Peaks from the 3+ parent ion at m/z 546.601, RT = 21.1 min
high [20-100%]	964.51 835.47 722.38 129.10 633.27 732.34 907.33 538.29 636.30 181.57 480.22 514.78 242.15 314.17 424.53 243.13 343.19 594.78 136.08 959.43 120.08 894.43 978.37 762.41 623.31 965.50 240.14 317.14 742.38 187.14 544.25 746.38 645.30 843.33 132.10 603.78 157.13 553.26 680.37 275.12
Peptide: HHQTEVSGTQTTAQL
How sure: high, 99%
Elemental formula: C67H108N22O26
Share of listed intensity explained: 34%
Bond coverage: 7 of 14
Species: Homo sapiens
Precursor neutral mass: 1636.781 Da
Peak labels: 132.10 = y1, 242.15 = y2-H2O, 243.13 = y2-NH3, 275.12 = b2, 314.17 = y3-NH3, 317.14 = b5^2+, 480.22 = b9-H2O^2+, 544.25 = b10-H2O^2+, 553.26 = b10^2+, 594.78 = b11-H2O^2+, 603.78 = b11^2+, 633.27 = b5, 645.30 = b12-H2O^2+, 732.34 = b6, 762.41 = y7, 959.43 = b9-H2O

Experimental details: The sample originates from Homo sapiens. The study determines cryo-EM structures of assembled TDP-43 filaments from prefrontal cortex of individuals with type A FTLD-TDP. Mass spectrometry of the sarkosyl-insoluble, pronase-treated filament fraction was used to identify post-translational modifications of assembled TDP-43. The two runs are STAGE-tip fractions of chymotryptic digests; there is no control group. Sarkosyl-insoluble, pronase-treated TDP-43 filaments dissolved in HFIP, reduced, alkylated, chymotrypsin-digested, STAGE-tip fractionated; nanoLC C18 (HSS T3) on Orbitrap Eclipse, DDA HCD MS2. Enzyme used for proteolysis: chymotrypsin. Which instrument and fragmentation? Orbitrap Eclipse and HCD.